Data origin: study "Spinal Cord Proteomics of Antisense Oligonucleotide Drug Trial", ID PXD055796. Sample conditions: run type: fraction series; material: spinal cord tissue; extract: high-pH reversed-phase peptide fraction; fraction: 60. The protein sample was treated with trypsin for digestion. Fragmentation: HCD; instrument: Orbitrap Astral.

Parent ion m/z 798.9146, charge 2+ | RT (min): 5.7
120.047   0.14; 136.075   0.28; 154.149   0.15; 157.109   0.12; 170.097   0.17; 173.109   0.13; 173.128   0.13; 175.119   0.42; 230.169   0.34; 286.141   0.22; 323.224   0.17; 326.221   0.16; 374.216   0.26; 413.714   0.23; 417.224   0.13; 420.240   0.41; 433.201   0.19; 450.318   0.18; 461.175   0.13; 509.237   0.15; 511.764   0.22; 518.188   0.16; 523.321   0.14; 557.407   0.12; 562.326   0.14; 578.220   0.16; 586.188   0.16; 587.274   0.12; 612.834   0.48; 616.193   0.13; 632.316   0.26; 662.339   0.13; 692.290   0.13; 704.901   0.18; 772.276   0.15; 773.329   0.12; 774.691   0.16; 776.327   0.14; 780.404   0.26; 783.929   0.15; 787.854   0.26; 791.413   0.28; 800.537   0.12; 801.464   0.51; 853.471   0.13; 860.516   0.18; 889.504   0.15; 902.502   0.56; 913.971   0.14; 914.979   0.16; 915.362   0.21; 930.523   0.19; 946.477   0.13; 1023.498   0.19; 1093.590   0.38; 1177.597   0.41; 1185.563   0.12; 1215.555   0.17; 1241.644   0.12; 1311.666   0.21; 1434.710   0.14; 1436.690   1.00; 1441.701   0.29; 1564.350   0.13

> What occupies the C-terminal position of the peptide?
That is arginine (R).

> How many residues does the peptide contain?
A total of 11 residues.

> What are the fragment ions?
{"175.119": "y(1) +R", "374.216": "y(3) +AQ", "801.464": "y(7)", "1177.597": "y(10) +NFD", "420.240": "b(1) +(+304.21)-D", "1023.498": "b(6)", "157.109": "y(1)-H2O"}

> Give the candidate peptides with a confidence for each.
(+304.21)-DNFDNISLAQR (confidence 95%)